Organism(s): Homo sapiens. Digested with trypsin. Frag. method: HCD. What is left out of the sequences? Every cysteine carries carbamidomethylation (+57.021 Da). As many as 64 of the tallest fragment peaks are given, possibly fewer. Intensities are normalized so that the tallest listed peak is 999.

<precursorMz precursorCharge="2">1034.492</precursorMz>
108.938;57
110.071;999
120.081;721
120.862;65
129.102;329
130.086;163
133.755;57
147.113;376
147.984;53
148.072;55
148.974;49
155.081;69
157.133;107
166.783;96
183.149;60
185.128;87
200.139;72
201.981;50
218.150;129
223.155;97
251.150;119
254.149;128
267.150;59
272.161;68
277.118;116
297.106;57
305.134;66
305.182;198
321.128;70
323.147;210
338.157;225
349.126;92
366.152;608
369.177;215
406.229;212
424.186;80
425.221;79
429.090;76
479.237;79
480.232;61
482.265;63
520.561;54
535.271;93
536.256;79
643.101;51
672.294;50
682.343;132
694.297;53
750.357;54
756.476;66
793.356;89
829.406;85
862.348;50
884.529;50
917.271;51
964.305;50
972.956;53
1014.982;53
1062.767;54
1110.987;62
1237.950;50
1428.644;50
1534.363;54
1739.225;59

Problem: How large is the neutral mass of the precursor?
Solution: 2066.969 Da [(m/z − 1.00728) × 2].

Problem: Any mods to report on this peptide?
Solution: Yes, the peptide bears carbamylation on the N-terminus.

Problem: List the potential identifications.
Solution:
#1 [+43.0058]-GQHLGEQLGFEFFETSAK | 0.99

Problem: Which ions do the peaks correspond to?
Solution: 110.071 -> imm H; 120.081 -> imm F; 366.152 -> b3+; 147.113 -> y1+; 129.102 -> y1-H2O+; 338.157 -> a3+; 406.229 -> y4+; 305.182 -> y3+; 130.086 -> y1-NH3+; 682.343 -> y6+; 218.150 -> y2+; 251.150 -> internal-HL; 277.118 -> internal-FE; 223.155 -> internal-HL-CO; 535.271 -> y5+; 349.126 -> b3-NH3+; 793.356 -> b7+; 829.406 -> y7+; 424.186 -> internal-FEF; 536.256 -> b5+; 479.237 -> b4+; 200.139 -> y2-H2O+

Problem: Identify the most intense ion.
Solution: mz=110.071; ion=imm H; description=the immonium ion of histidine

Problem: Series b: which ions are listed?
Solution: b3, b4, b5 and b7.